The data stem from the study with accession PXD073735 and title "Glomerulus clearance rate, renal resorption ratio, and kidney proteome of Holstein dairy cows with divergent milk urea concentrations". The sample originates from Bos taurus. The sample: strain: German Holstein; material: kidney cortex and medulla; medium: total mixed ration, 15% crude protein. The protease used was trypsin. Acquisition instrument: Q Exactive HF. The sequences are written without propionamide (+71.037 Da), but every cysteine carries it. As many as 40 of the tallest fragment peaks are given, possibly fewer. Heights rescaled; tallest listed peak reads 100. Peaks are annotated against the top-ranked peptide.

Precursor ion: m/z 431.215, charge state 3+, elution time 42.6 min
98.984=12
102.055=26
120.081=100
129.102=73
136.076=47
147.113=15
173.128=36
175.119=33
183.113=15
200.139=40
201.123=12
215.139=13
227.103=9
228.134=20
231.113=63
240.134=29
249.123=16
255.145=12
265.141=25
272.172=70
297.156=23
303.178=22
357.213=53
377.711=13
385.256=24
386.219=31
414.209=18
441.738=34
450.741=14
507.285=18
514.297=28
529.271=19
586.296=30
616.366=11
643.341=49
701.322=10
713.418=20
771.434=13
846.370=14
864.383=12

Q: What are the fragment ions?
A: 102.055 [immonium E], 136.076 [immonium Y], 175.119 [y1], 200.139 [a2], 228.134 [b2], 265.141 [y4(2+)], 297.156 [b3-18], 303.178 [y2], 414.209 [y3-18], 529.271 [y4], 586.296 [y5], 701.322 [y6], 846.370 [y7-18], 864.383 [y7]

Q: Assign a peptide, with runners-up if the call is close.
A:
1) NLSIYDGPEQR (99%)
Probably mixed in: EFLEKEELPR (3+), giving 272.172 [y2], 385.256 [y3], 514.297 [y4], 643.341 [y5], 771.434 [y6]